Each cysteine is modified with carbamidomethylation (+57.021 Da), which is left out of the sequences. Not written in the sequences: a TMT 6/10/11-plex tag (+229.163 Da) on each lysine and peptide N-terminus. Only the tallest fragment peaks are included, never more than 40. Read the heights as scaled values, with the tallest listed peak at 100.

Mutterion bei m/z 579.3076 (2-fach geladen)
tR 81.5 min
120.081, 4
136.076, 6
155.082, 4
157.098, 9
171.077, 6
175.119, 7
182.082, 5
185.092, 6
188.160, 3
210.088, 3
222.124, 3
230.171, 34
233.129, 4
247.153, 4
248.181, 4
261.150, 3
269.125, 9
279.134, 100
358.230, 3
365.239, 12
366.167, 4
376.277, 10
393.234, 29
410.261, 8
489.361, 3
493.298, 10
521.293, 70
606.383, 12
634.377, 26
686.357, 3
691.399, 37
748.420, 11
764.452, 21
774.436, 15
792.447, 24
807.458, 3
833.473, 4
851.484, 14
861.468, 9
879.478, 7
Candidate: YQLGTSPY - 99%
Modifications: only the fixed ones
Precursor mass error: +3.4 ppm
Share of listed intensity explained: 82%
Backbone bonds with an ion: 7 of 7
Source protein: Contactin-associated protein 1 (Cntnap1, O54991)
Observed mass: 1156.601 Da
Annotated peaks: 136.076 -> imm Y; 157.098 -> internal-SP-28; 182.082 -> y1; 185.092 -> internal-SP; 230.171 -> cleaved tag; 279.134 -> y2; 365.239 -> a1; 366.167 -> y3; 393.234 -> b1; 493.298 -> a2; 521.293 -> b2; 606.383 -> a3; 634.377 -> b3; 691.399 -> b4; 764.452 -> a5; 774.436 -> b5-18; 792.447 -> b5; 851.484 -> a6; 861.468 -> b6-18; 879.478 -> b6

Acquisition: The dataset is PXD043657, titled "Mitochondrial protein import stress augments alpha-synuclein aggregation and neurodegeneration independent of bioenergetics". Source species: Mus musculus. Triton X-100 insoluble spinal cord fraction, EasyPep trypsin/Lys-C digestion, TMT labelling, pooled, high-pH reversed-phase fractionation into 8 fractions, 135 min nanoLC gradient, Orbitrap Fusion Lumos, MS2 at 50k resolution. Conditions of this sample: material: spinal cord, Triton X-100 insoluble fraction; extract: 0.5% Triton X-100 insoluble fraction. Proteolysis: trypsin. What were the spectra measured on? Orbitrap Fusion Lumos.